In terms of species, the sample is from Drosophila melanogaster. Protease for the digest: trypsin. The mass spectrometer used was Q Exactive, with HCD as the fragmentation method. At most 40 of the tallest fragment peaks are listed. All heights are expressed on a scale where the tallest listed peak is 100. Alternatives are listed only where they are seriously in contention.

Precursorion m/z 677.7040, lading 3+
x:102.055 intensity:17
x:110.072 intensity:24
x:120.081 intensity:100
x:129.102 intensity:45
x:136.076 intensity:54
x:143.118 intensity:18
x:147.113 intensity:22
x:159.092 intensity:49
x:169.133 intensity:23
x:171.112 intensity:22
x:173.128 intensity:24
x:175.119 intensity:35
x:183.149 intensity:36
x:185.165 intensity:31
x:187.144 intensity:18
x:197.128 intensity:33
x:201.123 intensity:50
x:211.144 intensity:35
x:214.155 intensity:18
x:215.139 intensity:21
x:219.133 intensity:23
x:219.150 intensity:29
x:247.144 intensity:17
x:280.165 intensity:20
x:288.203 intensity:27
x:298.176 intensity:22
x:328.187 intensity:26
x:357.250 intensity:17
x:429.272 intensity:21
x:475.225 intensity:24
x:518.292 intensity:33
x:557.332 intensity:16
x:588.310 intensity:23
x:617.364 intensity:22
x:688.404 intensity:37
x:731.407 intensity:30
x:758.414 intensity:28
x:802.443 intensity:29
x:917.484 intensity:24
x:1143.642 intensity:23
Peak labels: 175.119 (y(1) +R), 288.203 (y(2) +L), 518.292 (y(4) +TE), 617.364 (y(5) +V), 731.407 (y(6) +N), 917.484 (y(7) +W), 688.404 (b(6)), 280.165 (int. PVT-H2O), 298.176 (int. PVT), 102.055 (immonium E), 136.076 (immonium Y), 159.092 (immonium W)
Match: KLSYPVPVTEWNVTELR - 90%
PTMs: none; Molecular formula: C94H147N23O27; Monoisotopic mass: 2030.0837 Da; Precursor mass error: +3.2 ppm; Bond coverage: 7 of 16; From protein: DNA-directed RNA polymerase I subunit RPA1 (RpI1, P91875); Protein positions: 447-463; Species: Drosophila melanogaster; Residues whose order the peaks leave open: K1-V6, P7-E10, T14-E15